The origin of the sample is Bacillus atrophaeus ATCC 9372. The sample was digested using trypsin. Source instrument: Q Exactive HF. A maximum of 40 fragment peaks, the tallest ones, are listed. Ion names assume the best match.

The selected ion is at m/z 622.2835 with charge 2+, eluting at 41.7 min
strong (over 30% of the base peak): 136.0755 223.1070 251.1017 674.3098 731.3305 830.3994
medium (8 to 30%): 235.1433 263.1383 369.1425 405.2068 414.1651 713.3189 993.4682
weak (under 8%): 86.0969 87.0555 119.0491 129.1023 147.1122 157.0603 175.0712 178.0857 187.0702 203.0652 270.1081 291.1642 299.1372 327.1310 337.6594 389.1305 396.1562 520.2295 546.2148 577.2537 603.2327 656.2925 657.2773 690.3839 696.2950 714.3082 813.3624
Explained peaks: y1 +K (147.1122); y3 +GS (291.1642); y4 +N (405.2068); y5 +D (520.2295); y6 +G (577.2537); y7 +P (674.3098); y7(2+) (337.6594); y8 +G (731.3305); y9 +V (830.3994); y10 +Y (993.4682); b2 +SY (251.1017); b3 +Y (414.1651); y1-H2O (129.1023); y7-H2O (656.2925); y7-NH3 (657.2773); y8-H2O (713.3189); y8-NH3 (714.3082); y9-NH3 (813.3624); b3-H2O (396.1562); a2 (223.1070); int YV-CO (235.1433); int YV (263.1383); int PGD (270.1081); int YY-CO (299.1372); int YY (327.1310); immonium N (87.0555); immonium Y (136.0755)
What it could be: {"SYYVGPGDNGSK": 0.99}
Formula: C54H78N14O20 | Theoretical neutral mass: 1242.5517 Da | Mass error: +0.6 ppm | From protein: Non-homologous end joining protein Ku (ku, A0ABN3Z7J4) | Protein positions: 110-121 | Organism: Bacillus atrophaeus | Measured neutral mass: 1242.552 Da | Residues the ladder does not order: S1-Y2, G10-S11